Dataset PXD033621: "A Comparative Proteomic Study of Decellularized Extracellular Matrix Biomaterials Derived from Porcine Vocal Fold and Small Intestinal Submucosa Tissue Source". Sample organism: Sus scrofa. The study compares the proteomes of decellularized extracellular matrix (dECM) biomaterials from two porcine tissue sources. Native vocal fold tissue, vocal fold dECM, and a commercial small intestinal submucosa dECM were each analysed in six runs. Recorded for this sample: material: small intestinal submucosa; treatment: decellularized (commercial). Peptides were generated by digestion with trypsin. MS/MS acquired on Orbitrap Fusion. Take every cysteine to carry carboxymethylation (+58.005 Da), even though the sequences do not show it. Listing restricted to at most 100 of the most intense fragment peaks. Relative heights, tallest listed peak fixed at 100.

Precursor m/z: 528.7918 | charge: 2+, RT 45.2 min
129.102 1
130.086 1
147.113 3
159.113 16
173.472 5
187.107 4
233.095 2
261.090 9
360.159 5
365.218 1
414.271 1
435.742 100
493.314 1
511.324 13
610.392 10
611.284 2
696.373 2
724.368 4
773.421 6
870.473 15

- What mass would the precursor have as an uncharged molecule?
  Neutral mass = 2 × (m/z − 1.00728) = 1055.569 Da.

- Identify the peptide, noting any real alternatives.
  SVPM[+31.9898]VPPGIK
Certainty: high, 90%

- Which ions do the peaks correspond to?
  147.113 = y1 | 414.271 = y4 | 511.324 = y5 | 610.392 = y6 | 773.421 = y7 | 870.473 = y8 | 435.742 = y8²⁺ | 187.107 = b2 | 129.102 = y1-H2O | 130.086 = y1-NH3 | 159.113 = a2 | 233.095 = internal-PM[+31.9898]-CO | 261.090 = internal-PM[+31.9898] | 360.159 = internal-VPM[+31.9898] | 365.218 = internal-PPGI | 611.284 = internal-PM[+31.9898]VPPG

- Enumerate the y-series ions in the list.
  y1, y4, y5, y6, y7 and y8.

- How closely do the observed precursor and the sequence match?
  The calculated value is m/z 528.7915, and the resulting error is +0.5 ppm.

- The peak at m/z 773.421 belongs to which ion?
  The signal at m/z 773.421 corresponds to y7, namely the last 7 residues (MVPPGIK), charge 1+.